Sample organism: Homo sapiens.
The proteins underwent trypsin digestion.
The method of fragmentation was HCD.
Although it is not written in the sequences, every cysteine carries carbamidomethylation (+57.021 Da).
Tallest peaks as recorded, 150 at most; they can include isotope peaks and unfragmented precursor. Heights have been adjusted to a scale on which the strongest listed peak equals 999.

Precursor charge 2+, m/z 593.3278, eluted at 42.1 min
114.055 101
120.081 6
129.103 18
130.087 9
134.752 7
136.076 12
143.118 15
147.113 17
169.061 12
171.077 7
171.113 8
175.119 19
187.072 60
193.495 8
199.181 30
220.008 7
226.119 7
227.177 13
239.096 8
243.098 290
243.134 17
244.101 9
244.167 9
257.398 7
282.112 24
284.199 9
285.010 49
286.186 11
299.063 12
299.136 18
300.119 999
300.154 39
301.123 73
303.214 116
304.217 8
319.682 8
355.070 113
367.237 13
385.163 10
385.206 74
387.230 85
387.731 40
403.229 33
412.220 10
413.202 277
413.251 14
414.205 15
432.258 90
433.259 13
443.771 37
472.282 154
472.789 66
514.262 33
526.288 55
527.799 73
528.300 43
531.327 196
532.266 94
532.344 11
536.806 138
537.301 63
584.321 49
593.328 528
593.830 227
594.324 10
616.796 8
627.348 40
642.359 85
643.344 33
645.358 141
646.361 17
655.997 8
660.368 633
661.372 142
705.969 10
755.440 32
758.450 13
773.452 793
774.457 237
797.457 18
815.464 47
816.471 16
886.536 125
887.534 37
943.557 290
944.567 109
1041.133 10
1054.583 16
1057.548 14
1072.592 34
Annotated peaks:
ion	m/z
y1	147.113
y2	303.214
y3	432.258
y4	531.327
y5	660.368
y6	773.452
y6(2+)	387.230
y7	886.536
y7(2+)	443.771
y8	943.557
y8(2+)	472.282
y1-H2O	129.103
y1-NH3	130.087
y2-NH3	286.186
y5-H2O	642.359
y5-NH3	643.344
y6-H2O	755.440
y9-NH3	1054.583
y9-NH3(2+)	527.799
int(GL-CO)	143.118
int(GL)	171.113
int(LI-CO)	199.181
int(LI)	227.177
int(IE)	243.134
int(GLI)	284.199
int(EVER)	514.262
y2 13C	304.217
y6(2+) 13C	387.731
y3 13C	433.259
y9-NH3(2+) 13C	528.300
y5 13C	661.372
y6 13C	774.457
y7 13C	887.534
y8 13C	944.567
Shortlist:
1. [Carbamyl]-AQGLIEVERK (prob. 90%)
Mods: carbamylation on the N-terminus; Elemental formula: C50H88N16O17; Monoisotopic mass: 1184.6513 Da; Source protein: Thiamine-triphosphatase (THTPA, Q9BU02); Residues: 2-11; Precursor neutral mass: 1184.641 Da